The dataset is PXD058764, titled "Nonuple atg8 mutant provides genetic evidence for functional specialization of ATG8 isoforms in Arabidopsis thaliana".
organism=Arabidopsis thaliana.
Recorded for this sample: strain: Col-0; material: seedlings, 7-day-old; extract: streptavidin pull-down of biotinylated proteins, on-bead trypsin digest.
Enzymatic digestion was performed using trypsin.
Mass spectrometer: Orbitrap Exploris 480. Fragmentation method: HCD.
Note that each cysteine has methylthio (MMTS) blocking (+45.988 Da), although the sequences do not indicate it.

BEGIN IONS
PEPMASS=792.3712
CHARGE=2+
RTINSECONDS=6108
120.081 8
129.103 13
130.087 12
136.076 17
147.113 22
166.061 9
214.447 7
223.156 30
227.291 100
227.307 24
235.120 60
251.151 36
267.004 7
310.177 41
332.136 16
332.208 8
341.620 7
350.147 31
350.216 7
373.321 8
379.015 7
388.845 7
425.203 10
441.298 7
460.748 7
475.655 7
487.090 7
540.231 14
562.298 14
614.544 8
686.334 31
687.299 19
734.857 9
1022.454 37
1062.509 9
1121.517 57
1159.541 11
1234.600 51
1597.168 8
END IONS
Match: DPHLVSTFFDDYK
Probability correct: 0.99
Mods: none; Molecular formula: C74H102N16O23; Bonds covered: 10 of 12; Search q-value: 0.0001; Order not fixed by the main ion series: S6-F8
Marked peaks:
235.120,internal PH
1121.517,y9
1234.600,y10
310.177,y2
1022.454,y8
251.151,internal HL
350.147,b3
686.334,y11++
223.156,internal HL-CO
147.113,y1
687.299,y5
136.076,Y immonium
332.136,b3-H2O
540.231,y4
562.298,b5
129.103,y1-H2O
130.087,y1-NH3
1159.541,b10
425.203,y3
734.857,y12++
120.081,F immonium